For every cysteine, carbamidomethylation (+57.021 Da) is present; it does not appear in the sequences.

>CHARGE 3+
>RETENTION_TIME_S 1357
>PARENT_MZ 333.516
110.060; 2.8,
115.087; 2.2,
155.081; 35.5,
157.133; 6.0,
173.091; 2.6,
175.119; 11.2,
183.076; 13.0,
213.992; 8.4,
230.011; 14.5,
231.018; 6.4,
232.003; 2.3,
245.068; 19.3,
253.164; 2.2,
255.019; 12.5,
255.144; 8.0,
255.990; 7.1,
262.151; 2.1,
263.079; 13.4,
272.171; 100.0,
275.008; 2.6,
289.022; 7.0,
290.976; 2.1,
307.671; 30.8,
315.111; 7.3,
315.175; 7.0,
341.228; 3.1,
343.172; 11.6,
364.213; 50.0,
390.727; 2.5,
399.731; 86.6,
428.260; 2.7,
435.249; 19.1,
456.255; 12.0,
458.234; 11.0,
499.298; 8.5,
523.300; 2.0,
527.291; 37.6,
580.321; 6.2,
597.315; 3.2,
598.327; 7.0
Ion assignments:
m/z 175.119: y1 +R
m/z 272.171: y2 +P
m/z 458.234: y4 +GE
m/z 307.671: y5^2 +R
m/z 364.213: y6^2 +L
m/z 399.731: y7^2 +A
m/z 435.249: y8^2 +A
m/z 598.327: b6
m/z 255.144: y2-NH3
m/z 390.727: y7-H2O^2
m/z 183.076: b2-H2O
m/z 523.300: b5-H2O
m/z 262.151: b5-H2O^2
m/z 580.321: b6-H2O
m/z 173.091: a2
m/z 341.228: ALR internal
m/z 343.172: RGE internal
m/z 456.255: LRGE internal
Proposed sequence: EAALRGEPR [0.99]
Formula: C41H71N15O14
Monoisotopic mass: 997.5305 Da
Matched intensity: 64%
Cleavages seen: 8 of 8
Protein match: Transcription cofactor vestigial-like protein 4 (VGLL4, Q14135)
Taxon: Homo sapiens
Observed mass: 997.526 Da

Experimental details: The sample comes from Homo sapiens. Proteins were subjected to digestion with trypsin. MS2 fragmentation method: HCD.